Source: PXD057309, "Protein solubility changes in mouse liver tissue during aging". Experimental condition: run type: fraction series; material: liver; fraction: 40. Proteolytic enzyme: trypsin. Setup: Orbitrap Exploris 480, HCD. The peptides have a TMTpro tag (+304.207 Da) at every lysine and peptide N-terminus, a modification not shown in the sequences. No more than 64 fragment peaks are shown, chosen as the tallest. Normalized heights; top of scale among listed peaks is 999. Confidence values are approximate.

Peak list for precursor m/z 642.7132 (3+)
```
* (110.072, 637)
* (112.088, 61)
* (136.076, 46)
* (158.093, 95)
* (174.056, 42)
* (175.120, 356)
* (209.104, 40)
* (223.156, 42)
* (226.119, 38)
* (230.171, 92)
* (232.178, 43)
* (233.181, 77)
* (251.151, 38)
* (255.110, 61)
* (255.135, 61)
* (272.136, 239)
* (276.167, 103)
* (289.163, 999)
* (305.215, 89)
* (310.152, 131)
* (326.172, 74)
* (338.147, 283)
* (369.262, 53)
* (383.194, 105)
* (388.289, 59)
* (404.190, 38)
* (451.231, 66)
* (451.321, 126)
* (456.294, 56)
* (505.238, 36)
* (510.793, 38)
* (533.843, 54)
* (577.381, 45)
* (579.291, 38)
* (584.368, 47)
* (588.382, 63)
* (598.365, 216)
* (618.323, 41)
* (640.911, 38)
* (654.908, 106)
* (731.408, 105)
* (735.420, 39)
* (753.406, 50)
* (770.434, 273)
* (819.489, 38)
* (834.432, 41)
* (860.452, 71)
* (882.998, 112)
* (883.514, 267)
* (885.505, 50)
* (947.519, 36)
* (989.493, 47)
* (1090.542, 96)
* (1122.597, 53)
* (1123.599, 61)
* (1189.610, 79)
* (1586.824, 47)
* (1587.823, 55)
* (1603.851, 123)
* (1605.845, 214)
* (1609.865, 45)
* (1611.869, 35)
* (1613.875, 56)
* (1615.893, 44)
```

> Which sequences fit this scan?
KVTEELLTDNR, near certain, 99%

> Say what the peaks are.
{"imm(R-NH3)": 112.09, "y1-NH3": 158.09, "y1": 175.12, "y2-NH3": 272.14, "y2": 289.16, "tag ion": 305.22, "b1++": 369.26, "y3": 404.19, "y4": 505.24, "b4++": 533.84, "b5++": 598.37, "y5": 618.32, "b6++": 654.91, "y6": 731.41, "b9++": 819.49, "y7": 860.45, "y8": 989.49, "y9": 1090.54, "y10": 1189.61}

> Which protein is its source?
Signal recognition particle subunit SRP68 (Srp68, Q8BMA6), residues 111 to 121.

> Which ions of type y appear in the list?
y1, y2, y3, y4, y5, y6, y7, y8, y9 and y10.